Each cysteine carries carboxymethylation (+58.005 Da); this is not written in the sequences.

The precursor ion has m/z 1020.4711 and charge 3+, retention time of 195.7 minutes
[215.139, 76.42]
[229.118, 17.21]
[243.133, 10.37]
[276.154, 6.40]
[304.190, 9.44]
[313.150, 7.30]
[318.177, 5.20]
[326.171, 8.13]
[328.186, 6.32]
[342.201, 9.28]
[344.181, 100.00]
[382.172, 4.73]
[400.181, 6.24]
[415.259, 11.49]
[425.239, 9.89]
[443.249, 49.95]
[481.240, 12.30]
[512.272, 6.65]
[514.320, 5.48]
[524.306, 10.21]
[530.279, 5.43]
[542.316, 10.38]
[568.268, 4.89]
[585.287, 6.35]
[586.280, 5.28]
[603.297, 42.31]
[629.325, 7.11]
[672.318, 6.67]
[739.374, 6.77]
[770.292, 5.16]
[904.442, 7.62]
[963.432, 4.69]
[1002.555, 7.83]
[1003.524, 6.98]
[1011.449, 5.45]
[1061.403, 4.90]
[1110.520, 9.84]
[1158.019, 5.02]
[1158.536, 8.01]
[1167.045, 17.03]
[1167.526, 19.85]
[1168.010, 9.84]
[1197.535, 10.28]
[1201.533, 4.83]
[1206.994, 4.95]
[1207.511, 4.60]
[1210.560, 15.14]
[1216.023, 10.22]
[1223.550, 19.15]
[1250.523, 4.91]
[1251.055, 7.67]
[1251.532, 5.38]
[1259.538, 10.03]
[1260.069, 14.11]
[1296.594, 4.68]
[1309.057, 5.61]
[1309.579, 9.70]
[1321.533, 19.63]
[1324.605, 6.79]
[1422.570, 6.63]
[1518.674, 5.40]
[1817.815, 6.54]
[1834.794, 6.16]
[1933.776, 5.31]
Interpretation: TLEVVSPSQSVTGSAGHTPYYQS[Phospho]PTEEK
Chance of being right: 90%
Other contenders: n/a
Mods: phosphorylation on S23; Elemental formula: C129H200N33O51P; Theoretical neutral mass: 3058.3809 Da; Explained intensity: 65%; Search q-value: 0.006; From protein: Microtubule associated protein 1B (MAP1B, F6RH40); Protein positions: 1189-1216; Organism: Callithrix jacchus; Neutral mass: 3058.391 Da
Peak labels: b3+ at 344.18; b2+ at 215.14; b4+ at 443.25; y5+ at 603.30; y10+ at 1321.53; y10-H3PO4+ at 1223.55; int EV at 229.12; y23-H3PO4++ at 1210.56; b5+ at 542.32; int LE at 243.13; y22++ at 1216.02; b5-H2O+ at 524.31; y23++ at 1259.54; b4-H2O+ at 425.24; int LEV at 342.20; b3-H2O+ at 326.17; int PSQ at 313.15; y11-H3PO4+ at 1324.61; y6-H3PO4+ at 672.32; y11+ at 1422.57; y2+ at 276.15; y5-H2O+ at 585.29; int EVV at 328.19; int SPSQ at 400.18; a5+ at 514.32; y13-H3PO4+ at 1518.67; y6+ at 770.29; y23-H2O++ at 1250.52; y8-H3PO4+ at 963.43; y22-NH3++ at 1207.51

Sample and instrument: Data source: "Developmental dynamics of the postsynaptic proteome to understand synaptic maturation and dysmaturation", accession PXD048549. Organisms in this study: Callithrix jacchus and Mus musculus. The sample: health: normal; time: adult; extract: postsynaptic density fraction. The protein sample was treated with trypsin for digestion. Acquisition details: instrument Q Exactive HF-X, fragmentation HCD.